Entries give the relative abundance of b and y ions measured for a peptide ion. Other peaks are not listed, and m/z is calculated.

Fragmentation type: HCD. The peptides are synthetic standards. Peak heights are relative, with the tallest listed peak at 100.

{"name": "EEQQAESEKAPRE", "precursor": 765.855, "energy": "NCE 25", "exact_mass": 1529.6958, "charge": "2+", "mz_array": [387.151,401.214,472.251,515.210,572.783,586.247,600.346,636.813,692.329,701.334,715.289,729.389,816.421,931.364,945.464,1016.501,1059.459,1130.496,1144.559], "intensity_array": [16,91,74,19,21,16,44,100,33,63,14,14,40,12,51,51,9,40,33], "assignment": ["b3","y3","y4","b4","y10++","b5","y5","y11++","b12++","y12++","b6","y6","y7","b8","y8","y9","b9","b10","y10"]}

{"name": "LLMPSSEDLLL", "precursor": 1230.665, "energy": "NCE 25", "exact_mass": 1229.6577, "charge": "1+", "mz_array": [227.175,358.216,542.301,758.375,873.456,986.486,1004.497,1099.570], "intensity_array": [4,3,3,8,100,75,31,51], "assignment": ["b2","b3","b5","b7","y8","b9","y9","b10"]}

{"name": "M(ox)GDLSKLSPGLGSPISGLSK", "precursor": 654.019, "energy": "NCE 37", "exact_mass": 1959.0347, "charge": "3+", "mz_array": [147.113,205.064,234.145,320.091,347.229,351.213,394.729,404.250,424.713,433.175,491.282,501.750,520.207,556.819,586.803,600.335,604.366,648.302,701.419,761.386,788.451,845.473,848.418,958.557,1002.492,1015.578,1112.631,1199.663], "intensity_array": [22,41,43,45,10,41,3,28,3,11,77,3,10,10,3,3,21,7,100,8,26,66,16,8,14,21,22,8], "assignment": ["y1","b2","y2","b3","y3","y7++","y8++","y4","b8++","b4","y5","b10++","b5","y12++","b12++","y13++","y6","b6","y7","b7","y8","y9","b8","y10","b10","y11","y12","y13"]}

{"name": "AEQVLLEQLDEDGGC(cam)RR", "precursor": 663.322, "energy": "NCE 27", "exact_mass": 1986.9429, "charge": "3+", "mz_array": [175.119,201.087,303.150,329.146,425.185,428.214,482.699,539.241,541.298,603.270,605.294,654.382,667.791,724.333,780.875,830.410,849.363,894.439,958.960], "intensity_array": [2,19,4,31,5,13,2,4,6,13,8,1,41,67,100,59,3,39,1], "assignment": ["y1","b2","y5++","b3","y7++","b4","y8++","y9++","b5","y10++","y5","b6","y11++","y12++","y13++","y14++","y7","y15++","y16++"]}

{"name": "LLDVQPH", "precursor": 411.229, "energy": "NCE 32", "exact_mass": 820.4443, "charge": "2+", "mz_array": [156.077,227.175,253.130,342.202,381.188,480.257,595.283,708.367], "intensity_array": [20,8,100,3,3,5,24,9], "assignment": ["y1","b2","y2","b3","y3","y4","y5","y6"]}

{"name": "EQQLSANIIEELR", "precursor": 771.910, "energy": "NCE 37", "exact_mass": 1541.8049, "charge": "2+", "mz_array": [175.119,258.108,288.203,386.167,417.246,546.288,659.372,772.456,886.499,957.536,1044.568,1157.652,1285.711], "intensity_array": [29,19,32,9,16,18,29,15,26,36,100,39,19], "assignment": ["y1","b2","y2","b3","y3","y4","y5","y6","y7","y8","y9","y10","y11"]}

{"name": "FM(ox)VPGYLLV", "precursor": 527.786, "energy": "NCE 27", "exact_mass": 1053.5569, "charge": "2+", "mz_array": [118.086,231.170,295.111,344.254,394.180,548.254,711.317,824.401,937.485], "intensity_array": [12,31,9,3,9,4,51,100,10], "assignment": ["y1","y2","b2","y3","b3","b5","b6","b7","b8"]}

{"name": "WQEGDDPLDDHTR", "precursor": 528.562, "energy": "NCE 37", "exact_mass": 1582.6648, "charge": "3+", "mz_array": [175.119,207.116,264.630,276.167,315.145,322.143,378.685,413.226,427.212,444.188,484.725,528.253,542.239,570.749,616.236,643.279,731.263,756.363,853.416,968.443,1083.470,1140.492], "intensity_array": [18,4,5,18,13,4,7,71,85,3,9,47,1,4,2,100,6,39,65,6,1,4], "assignment": ["y1","y3++","y4++","y2","b2","y5++","y6++","y3","y7++","b3","y8++","y4","y9++","y10++","b5","y5","b6","y6","y7","y8","y9","y10"]}

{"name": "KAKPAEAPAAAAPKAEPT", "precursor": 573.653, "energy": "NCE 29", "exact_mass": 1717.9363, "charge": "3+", "mz_array": [120.066,200.139,217.118,321.676,328.234,348.706,397.232,428.232,432.751,468.269,496.324,503.788,512.277,539.306,545.293,547.796,625.367,642.346,687.399,696.404,713.383,751.920,784.420,855.457,864.494,926.494,935.531,1006.568,1023.547,1077.605], "intensity_array": [11,7,94,20,12,11,33,2,49,63,3,54,31,23,4,2,11,100,8,59,38,79,35,26,13,15,11,9,6,12], "assignment": ["y1","b2","y2","y6++","b3","b7++","b8++","y9++","b9++","b10++","b5","b11++","y11++","b12++","y5","y12++","b6","y6","b15++","b7","y7","b16++","y8","y9","b9","y10","b10","b11","y11","b12"]}

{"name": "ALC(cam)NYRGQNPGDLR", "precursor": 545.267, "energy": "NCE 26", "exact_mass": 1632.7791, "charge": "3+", "mz_array": [185.128,279.156,288.203,345.159,460.251,506.768,539.248,557.304,588.299,645.321,671.347,725.336,781.878,963.447,1077.489], "intensity_array": [10,7,20,4,2,2,2,14,7,29,4,100,3,1,2], "assignment": ["b2","y5++","y2","b3","y4","y9++","b9++","y5","y10++","y11++","y6","y12++","y13++","b8","b9"]}

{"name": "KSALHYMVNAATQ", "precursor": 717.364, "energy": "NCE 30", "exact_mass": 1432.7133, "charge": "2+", "mz_array": [147.076,248.124,319.161,390.198,400.255,416.213,465.747,504.241,522.768,558.287,593.805,603.310,644.329,700.378,831.418,930.487,1034.472,1044.530,1115.567,1186.604,1287.651], "intensity_array": [73,100,5,2,5,2,3,3,16,39,30,2,18,17,9,17,3,10,19,51,13], "assignment": ["y1","y2","y3","y4","b4","b7++","b8++","y5","b9++","b10++","b11++","y6","b12++","b6","b7","b8","y9","b9","b10","b11","b12"]}

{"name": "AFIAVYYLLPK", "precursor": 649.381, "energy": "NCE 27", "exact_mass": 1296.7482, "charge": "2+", "mz_array": [147.113,219.113,244.166,332.197,357.250,403.234,448.268,470.334,502.302,540.329,633.397,665.366,796.460,828.429,895.529,941.513,966.566,1054.597,1079.650], "intensity_array": [10,76,100,45,37,31,2,7,12,3,19,7,51,10,43,12,74,3,31], "assignment": ["y1","b2","y2","b3","y3","b4","y7++","y4","b5","y9++","y5","b6","y6","b7","y7","b8","y8","b9","y9"]}